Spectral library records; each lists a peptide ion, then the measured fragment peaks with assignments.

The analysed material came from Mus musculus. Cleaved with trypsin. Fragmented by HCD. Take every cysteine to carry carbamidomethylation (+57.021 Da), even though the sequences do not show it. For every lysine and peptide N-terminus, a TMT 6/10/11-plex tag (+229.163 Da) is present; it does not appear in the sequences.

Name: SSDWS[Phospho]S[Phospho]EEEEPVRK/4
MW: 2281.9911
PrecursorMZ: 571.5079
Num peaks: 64
102.056 11 E immonium
103.040 8
110.072 4
111.056 3
120.081 6
133.087 6
136.076 12
139.051 3
159.092 25 W immonium
175.120 3
197.129 3
219.511 3
230.160 2
230.171 23 intact tag
248.182 3
317.203 5 b1
331.219 6
339.178 3
356.241 12 y4-NH3++
364.754 26 y4++
376.241 2 a2
376.277 8 y1
399.187 2
404.235 8 b2
405.186 2
408.192 2
422.191 5
429.275 20 y5++
447.278 2
461.911 2
484.585 3
484.792 3 y6-H2O++
485.751 4
486.714 3
493.797 20 y6++
515.353 4 y2-NH3
519.263 40 b3
529.320 4
549.312 5 y7-H2O++
558.318 24 y7++
613.834 7 y8-H2O++
622.841 8 y8++
647.332 17
653.002 4
653.336 100
659.340 11
683.347 2
685.994 4
691.861 22
705.348 3 b4
711.470 8 y4-NH3
714.327 4
720.371 10
800.872 3
821.401 2
843.373 3
864.921 4
891.932 4
900.439 8
901.941 8
902.444 12
972.414 5
1028.440 7
1101.456 3
Estimated confidence: 0.99

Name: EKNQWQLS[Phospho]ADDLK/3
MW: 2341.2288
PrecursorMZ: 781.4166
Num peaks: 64
101.071 27 Q immonium
102.055 24 E immonium
110.072 30
119.082 10
120.081 26
133.043 29
136.076 13
159.092 32 W immonium
167.082 10
175.119 58
199.071 10
230.170 78 intact tag
246.156 16
248.181 100
252.134 11
359.213 14 b1
376.276 39 y1
429.909 11
437.772 12
446.272 35
451.769 26
465.793 24
479.790 42 b4++
489.360 38 y2
496.730 11
527.259 11 y7-NH3++
548.301 10
558.832 37
561.300 15
566.332 23
572.831 27 b5++
580.328 40
581.783 14
581.982 17
588.845 10
604.385 20 y3
622.862 18
624.311 18
627.856 11 b6-H2O++
630.361 19
636.859 64 b6++
644.360 53
690.342 26
700.364 33
719.416 10 y4
723.902 11
727.909 13 b8-H3PO4++
737.404 16
737.900 21
742.754 11
743.085 27
748.758 76 p-H3PO4+++
754.761 17
790.450 12 y5
805.368 14
859.474 18 y6-H3PO4
862.390 36
874.534 15
878.460 13 b11-H3PO4++
902.527 21
958.576 11 b4
972.560 18 y7-H3PO4
1022.422 17
1044.069 18
Estimated confidence: 0.99